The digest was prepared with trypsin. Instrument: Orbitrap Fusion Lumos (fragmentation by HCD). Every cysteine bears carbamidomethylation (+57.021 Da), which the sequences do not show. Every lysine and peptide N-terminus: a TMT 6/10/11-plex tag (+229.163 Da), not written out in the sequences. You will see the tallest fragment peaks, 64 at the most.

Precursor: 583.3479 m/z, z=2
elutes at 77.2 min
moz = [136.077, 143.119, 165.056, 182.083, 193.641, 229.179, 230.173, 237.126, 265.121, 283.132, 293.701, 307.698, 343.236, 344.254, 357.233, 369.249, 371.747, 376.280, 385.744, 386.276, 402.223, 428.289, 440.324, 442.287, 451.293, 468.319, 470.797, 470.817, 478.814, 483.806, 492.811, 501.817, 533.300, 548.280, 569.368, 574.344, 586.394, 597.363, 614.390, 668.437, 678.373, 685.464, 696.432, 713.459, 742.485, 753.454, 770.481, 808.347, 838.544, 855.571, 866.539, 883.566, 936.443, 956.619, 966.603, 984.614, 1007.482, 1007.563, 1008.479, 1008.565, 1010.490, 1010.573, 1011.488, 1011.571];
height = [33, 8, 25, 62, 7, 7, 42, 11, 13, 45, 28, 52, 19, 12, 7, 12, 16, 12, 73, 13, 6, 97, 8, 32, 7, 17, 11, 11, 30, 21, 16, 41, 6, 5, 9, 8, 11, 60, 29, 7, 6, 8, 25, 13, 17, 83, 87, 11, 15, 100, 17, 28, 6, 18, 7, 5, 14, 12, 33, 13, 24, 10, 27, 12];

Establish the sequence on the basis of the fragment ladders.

The precursor is at m/z 583.3479, its charge is 2+, and its neutral mass is 1164.681 Da.

b series, N-terminal end first, starting from the mass of a proton (1.007):
b1 386.276: +385.269 = R with the terminal +229.16
b3 614.390: +228.114 = possibly D + L/I, or E + V (order not shown)
b4 713.459: +99.069 = V
b5 770.481: +57.022 = G
b6 883.566: +113.085 = L/I
b7 984.614: +101.048 = T
MH+ minus water minus the last b ion: 163.06 = Y

Putting the steps together: R[228.114 Da]VGLTY. This is not a full sequence. I and L are not distinguished.

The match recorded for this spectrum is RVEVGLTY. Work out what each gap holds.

Gap 228.114 -> VE (228.111)
The whole peptide comes to 1164.671 Da, against 1164.681 measured.

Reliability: 99%
Assignments:
| m/z | ion |
|---|---|
| 855.571 | a6 |
| 770.481 | b5 |
| 753.454 | b5-NH3 |
| 385.744 | b5²⁺ |
| 182.083 | y1 |
| 597.363 | b3-NH3 |
| 283.132 | y2 |
| 230.173 | cleaved tag |
| 136.077 | Imm-Y |
| 442.287 | b6²⁺ |
| 614.390 | b3 |
| 883.566 | b6 |
| 696.432 | b4-NH3 |
| 483.806 | b7-H2O²⁺ |
| 956.619 | a7 |
| 742.485 | a5 |
| 468.319 | b2-NH3 |
| 866.539 | b6-NH3 |
| 492.811 | b7²⁺ |
| 713.459 | b4 |
| 386.276 | b1 |
| 265.121 | y2-H2O |
| 586.394 | a3 |
| 574.344 | p-H2O²⁺ |
| 685.464 | a4 |
| 357.233 | b4²⁺ |
| 966.603 | b7-H2O |
| 984.614 | b7 |